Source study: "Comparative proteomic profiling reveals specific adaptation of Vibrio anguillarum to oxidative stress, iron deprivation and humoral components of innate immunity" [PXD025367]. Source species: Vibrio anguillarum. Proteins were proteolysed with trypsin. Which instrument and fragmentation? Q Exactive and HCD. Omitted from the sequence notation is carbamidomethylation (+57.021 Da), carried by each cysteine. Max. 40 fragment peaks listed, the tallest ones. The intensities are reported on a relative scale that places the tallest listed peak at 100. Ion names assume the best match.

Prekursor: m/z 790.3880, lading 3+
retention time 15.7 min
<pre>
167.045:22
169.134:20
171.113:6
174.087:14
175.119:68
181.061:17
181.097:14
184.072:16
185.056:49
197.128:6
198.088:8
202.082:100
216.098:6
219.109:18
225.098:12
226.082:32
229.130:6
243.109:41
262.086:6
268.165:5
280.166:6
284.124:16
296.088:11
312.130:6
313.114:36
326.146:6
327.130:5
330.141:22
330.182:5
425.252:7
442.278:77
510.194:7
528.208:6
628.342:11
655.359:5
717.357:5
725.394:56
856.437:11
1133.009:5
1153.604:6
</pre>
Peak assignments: 175.119 y1, 442.278 y4, 628.342 y6, 725.394 y7, 856.437 y8, 1153.604 y11, 655.359 y12++, 202.082 b2, 330.141 b3, 229.130 y2-NH3, 425.252 y4-NH3, 184.072 b2-H2O, 185.056 b2-NH3, 312.130 b3-H2O, 313.114 b3-NH3, 528.208 b5-NH3, 174.087 a2, 169.134 int. PV-CO, 171.113 int. VA, 197.128 int. PV, 198.088 int. NT-H2O, 216.098 int. NT, 243.109 int. NQ, 262.086 int. TC, 268.165 int. PVA, 284.124 int. PGE
Peptide matches:
#1 SNQNTCINQRPTVMPGEPVAR, fairly confident
Mods: only the fixed ones | Chemical formula: C96H161N33O33S2 | Share of listed intensity explained: 79% | Organism: Vibrio anguillarum | Observed mass: 2368.142 Da | Residues whose order the peaks leave open: S1-N2, N4-Q9, P11-V13, G16-E17, P18-A20